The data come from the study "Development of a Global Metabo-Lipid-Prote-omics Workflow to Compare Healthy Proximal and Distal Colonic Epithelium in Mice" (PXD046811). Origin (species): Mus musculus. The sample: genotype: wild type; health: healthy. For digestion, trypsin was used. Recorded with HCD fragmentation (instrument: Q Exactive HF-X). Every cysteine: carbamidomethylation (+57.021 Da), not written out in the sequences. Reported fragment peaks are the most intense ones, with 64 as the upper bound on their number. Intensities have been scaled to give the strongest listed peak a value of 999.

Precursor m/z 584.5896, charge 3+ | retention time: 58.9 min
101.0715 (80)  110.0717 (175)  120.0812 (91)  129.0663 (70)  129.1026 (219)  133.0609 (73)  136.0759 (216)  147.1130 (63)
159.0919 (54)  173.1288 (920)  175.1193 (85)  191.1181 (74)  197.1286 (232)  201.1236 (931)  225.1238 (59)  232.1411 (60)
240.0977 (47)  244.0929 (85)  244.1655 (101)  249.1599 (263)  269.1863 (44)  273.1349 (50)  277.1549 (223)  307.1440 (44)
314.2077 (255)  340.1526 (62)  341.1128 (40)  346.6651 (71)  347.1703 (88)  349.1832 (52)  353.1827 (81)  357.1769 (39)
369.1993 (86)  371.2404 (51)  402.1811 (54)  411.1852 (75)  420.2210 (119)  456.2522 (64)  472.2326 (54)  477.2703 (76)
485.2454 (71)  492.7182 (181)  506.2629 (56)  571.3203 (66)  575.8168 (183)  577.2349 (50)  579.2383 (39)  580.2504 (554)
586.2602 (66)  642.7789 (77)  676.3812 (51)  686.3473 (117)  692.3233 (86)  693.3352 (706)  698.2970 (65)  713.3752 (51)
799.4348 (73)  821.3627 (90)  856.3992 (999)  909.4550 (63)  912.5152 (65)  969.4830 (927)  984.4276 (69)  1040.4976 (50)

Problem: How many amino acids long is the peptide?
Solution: Its length is 14 residues.

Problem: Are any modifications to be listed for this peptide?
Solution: Yes, the peptide bears cyclisation to pyroglutamate on the N-terminus.

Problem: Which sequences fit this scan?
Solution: {"(pyro)-QIDQNWYEGEHHGR": "very high"}

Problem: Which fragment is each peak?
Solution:
175.1193,y(1)
232.1411,y(2)
369.1993,y(3)
506.2629,y(4)
692.3233,y(6)
346.6651,y(6)^2
821.3627,y(7)
411.1852,y(7)^2
984.4276,y(8)
492.7182,y(8)^2
642.7789,y(10)^2
225.1238,b(2)
340.1526,b(3)
402.1811,y(7)-H2O^2
698.2970,y(11)-NH3^2
197.1286,a(2)
101.0715,immonium Q
110.0717,immonium H
136.0759,immonium Y
159.0919,immonium W
Probably mixed in: TVIYICASSR/2 at m/z 585.30, with b(2) 201.1236, b(3) 314.2077, y(3) 349.1832, y(4) 420.2210, b(4) 477.2703, y(5) 580.2504, y(6) 693.3352, y(7) 856.3992, y(8) 969.4830